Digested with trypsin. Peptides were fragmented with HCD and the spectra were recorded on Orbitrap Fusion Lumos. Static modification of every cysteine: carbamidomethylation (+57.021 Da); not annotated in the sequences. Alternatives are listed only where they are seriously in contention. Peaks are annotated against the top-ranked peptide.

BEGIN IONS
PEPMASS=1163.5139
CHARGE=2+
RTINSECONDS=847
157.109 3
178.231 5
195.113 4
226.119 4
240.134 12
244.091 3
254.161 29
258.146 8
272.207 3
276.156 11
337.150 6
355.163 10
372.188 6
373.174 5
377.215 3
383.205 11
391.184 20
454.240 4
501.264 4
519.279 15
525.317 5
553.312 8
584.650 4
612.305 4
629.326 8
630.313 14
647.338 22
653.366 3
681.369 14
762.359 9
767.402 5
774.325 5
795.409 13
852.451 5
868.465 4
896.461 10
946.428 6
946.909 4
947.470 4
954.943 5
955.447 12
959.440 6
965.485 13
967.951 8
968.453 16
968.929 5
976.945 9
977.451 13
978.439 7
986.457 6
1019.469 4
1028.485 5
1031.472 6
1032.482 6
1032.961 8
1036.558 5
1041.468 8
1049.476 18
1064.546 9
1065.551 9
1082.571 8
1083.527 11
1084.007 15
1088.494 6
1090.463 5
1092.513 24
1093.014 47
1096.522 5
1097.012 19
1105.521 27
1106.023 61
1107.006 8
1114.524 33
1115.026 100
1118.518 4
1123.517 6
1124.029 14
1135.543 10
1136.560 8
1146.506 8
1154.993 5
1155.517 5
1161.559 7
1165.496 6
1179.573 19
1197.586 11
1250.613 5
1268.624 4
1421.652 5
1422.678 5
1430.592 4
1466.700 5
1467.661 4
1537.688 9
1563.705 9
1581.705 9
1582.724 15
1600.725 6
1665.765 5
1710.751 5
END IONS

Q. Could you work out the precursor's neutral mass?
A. First m/z − 1.00728, then × 2: 2325.013 Da.

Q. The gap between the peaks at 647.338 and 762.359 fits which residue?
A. The distance between the peaks is 115.021, which fits the residue mass of aspartate (D), 115.027.

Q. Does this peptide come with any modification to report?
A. Yes, this peptide has phosphorylation on S9.

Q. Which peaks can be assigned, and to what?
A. {"276.16": "y2+", "391.18": "y3+", "519.28": "y4+", "647.34": "y5+", "762.36": "y6+", "978.44": "y8+", "1049.48": "y9+", "254.16": "b2+", "383.21": "b3+", "454.24": "b4+", "553.31": "b5+", "681.37": "b6+", "795.41": "b7+", "896.46": "b8+", "1090.46": "b19++", "258.15": "y2-H2O+", "373.17": "y3-H2O+", "501.26": "y4-H2O+", "629.33": "y5-H2O+", "630.31": "y5-NH3+", "1031.47": "y9-H2O+", "965.49": "b9-H3PO4+", "1064.55": "b10-H3PO4+", "1179.57": "b11-H3PO4+", "1250.61": "b12-H3PO4+", "1466.70": "b14-H3PO4+", "774.33": "b14-NH3++", "1581.71": "b15-H3PO4+", "976.95": "b18-H3PO4++", "1041.47": "b19-H3PO4++", "525.32": "a5+", "868.47": "a8+", "1114.52": "prec-H3PO4++", "1154.99": "prec-NH3++", "372.19": "int(DQK)", "977.45": "b18-H3PO4++ M+1", "1032.48": "y9-H2O+ M+1", "1065.55": "b10-H3PO4+ M+1"}

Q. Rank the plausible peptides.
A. RPEAVQNTS(ph)VDASEDQKDEK 0.85; RPEAVQNTSVDAS(ph)EDQKDEK 0.15
Too few site-determining ions to place the modification firmly.

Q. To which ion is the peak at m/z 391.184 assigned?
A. The peak at m/z 391.184 is assigned to y3+, which represents the last 3 residues (DEK), charge 1+.

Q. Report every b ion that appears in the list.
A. b2, b3, b4, b5, b6, b7, b8 and b19.